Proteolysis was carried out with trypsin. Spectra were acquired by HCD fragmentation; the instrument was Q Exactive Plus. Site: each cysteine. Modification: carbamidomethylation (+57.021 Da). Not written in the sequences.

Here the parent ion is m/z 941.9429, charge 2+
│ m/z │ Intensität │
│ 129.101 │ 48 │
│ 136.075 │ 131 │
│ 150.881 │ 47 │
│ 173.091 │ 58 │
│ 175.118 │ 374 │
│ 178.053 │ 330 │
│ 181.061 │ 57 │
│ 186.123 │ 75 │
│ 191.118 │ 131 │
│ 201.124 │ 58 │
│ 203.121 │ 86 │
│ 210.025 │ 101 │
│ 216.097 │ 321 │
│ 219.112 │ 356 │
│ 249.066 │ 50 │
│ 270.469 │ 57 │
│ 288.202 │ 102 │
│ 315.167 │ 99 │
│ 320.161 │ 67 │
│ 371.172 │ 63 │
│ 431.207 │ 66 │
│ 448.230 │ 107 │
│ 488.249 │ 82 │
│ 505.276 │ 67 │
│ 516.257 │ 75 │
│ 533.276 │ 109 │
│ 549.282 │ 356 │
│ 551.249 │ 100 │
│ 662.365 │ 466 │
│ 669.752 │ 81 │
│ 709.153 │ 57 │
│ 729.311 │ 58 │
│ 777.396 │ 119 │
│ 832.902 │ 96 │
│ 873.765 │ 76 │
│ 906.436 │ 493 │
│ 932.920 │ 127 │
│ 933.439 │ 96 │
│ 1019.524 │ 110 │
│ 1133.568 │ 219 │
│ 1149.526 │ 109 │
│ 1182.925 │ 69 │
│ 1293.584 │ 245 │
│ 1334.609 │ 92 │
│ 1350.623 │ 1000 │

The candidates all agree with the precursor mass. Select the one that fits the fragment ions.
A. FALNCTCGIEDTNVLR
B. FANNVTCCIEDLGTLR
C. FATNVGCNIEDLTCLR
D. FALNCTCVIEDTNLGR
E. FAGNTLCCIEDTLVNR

Candidate C, FATNVGCNIEDLTCLR.

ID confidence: firm, 99%
Annotated peaks:
* 173.091 = AT internal
* 175.118 = y1+
* 191.118 = a2+
* 216.097 = TN internal
* 219.112 = b2+
* 288.202 = y2+
* 315.167 = TNV internal
* 320.161 = b3+
* 431.207 = y3-NH3+
* 448.230 = y3+
* 505.276 = a5+
* 533.276 = b5+
* 549.282 = y4+
* 662.365 = y5+
* 777.396 = y6+
* 832.902 = y14++
* 906.436 = y7+
* 932.920 = precursor-H2O++
* 933.439 = precursor-NH3++
* 1019.524 = y8+
* 1133.568 = y9+
* 1293.584 = y10+
* 1334.609 = b12+
* 1350.623 = y11+